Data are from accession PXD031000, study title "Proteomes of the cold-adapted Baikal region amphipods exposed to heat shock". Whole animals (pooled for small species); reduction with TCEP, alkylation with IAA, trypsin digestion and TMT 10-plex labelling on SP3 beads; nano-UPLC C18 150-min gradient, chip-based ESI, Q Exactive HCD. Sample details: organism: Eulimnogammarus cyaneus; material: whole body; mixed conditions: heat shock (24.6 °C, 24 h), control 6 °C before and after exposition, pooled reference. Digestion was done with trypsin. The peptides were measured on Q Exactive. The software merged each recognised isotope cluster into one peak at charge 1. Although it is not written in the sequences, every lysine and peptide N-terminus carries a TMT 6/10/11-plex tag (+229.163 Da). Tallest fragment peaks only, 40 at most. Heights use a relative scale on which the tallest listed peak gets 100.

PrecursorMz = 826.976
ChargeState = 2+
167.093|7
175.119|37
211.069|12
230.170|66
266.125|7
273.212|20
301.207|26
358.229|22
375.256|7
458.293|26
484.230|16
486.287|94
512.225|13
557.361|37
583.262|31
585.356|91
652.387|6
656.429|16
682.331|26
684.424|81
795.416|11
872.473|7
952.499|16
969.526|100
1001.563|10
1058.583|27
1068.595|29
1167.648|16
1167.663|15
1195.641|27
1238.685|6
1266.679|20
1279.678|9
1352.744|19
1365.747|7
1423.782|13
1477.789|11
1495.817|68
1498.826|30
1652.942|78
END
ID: GGQIVPGYGHAVLR
Est. probability: 60%
Other contenders: GGQVIPGYGHAVLR (15%)
Measured neutral mass: 1651.937 Da
Fragment assignments for the first candidate: 175.119: y1, 230.170: tag ion, 266.125: internal GHA, 512.225: internal PGYGH, 557.361: a4, 583.262: internal PGYGHA, 585.356: b4, 652.387: y6, 656.429: a5, 684.424: b5, 872.473: y8, 952.499: y9-NH3, 969.526: y9, 1001.563: b8, 1058.583: b9, 1068.595: y10, 1167.648: a10, 1195.641: b10, 1238.685: a11, 1266.679: b11, 1365.747: b12, 1652.942: p